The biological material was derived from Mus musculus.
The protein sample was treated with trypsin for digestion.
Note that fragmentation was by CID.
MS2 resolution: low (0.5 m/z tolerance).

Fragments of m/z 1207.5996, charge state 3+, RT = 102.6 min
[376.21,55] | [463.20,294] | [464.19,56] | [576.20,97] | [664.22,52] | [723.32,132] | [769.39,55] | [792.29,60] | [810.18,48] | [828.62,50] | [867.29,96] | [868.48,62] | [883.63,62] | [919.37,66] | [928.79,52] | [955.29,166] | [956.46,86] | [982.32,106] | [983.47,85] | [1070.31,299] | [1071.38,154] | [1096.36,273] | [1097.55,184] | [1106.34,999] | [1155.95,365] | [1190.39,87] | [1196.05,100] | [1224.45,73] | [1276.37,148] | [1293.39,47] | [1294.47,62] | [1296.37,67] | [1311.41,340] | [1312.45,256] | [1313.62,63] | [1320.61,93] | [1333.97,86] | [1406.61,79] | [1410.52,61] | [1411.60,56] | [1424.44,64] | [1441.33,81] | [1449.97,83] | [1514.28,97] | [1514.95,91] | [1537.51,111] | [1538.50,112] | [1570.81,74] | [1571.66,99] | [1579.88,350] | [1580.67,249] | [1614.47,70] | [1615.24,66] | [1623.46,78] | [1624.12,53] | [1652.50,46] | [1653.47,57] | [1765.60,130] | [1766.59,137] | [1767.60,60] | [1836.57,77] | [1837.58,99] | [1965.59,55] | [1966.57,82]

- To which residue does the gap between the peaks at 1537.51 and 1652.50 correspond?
  They sit 114.99 apart, and that matches aspartate (D) (residue mass 115.03).

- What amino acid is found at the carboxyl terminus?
  K, that is, lysine.

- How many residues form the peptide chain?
  Number of residues: 28.

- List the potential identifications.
  - [TMT6plex]-TLGYQYDPEQLDLAENMVSQNDGSFISK[TMT6plex] | 0.99

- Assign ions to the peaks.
  1106.34 b17(2+)
1155.95 b18(2+)
1579.88 b26(2+)
1311.41 y10
1070.31 b7
463.20 y2
1096.36 y8
1312.45 y10 iso1
1097.55 y8 iso1
955.29 b6
1071.38 b7 iso1
1276.37 y21(2+)
1766.59 b13 iso1
723.32 y4
1765.60 b13
1538.50 b11 iso1
1537.51 b11
982.32 y7
576.20 y3
1514.28 b25-H2O(2+)
867.29 y6
1190.39 b19-H2O(2+) or b19-NH3(2+)
956.46 b6 iso1
1333.97 y22(2+)
1449.97 b24(2+)
1224.45 y9
1296.37 b9
1424.44 b10
1294.47 y10-NH3
868.48 y6 iso1
1410.52 y11
1653.47 b12 iso1
464.19 y2 iso1
1411.60 y11 iso1
376.21 y1
928.79 y15(2+)
664.22 b4
810.18 y5
1293.39 y10-H2O
1652.50 b12

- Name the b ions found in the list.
  b4, b6, b7, b9, b10, b11, b12, b13, b17, b18, b24 and b26.

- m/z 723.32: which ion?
  It is y4 at m/z 723.32: the last 4 residues (FISK), charge 1+.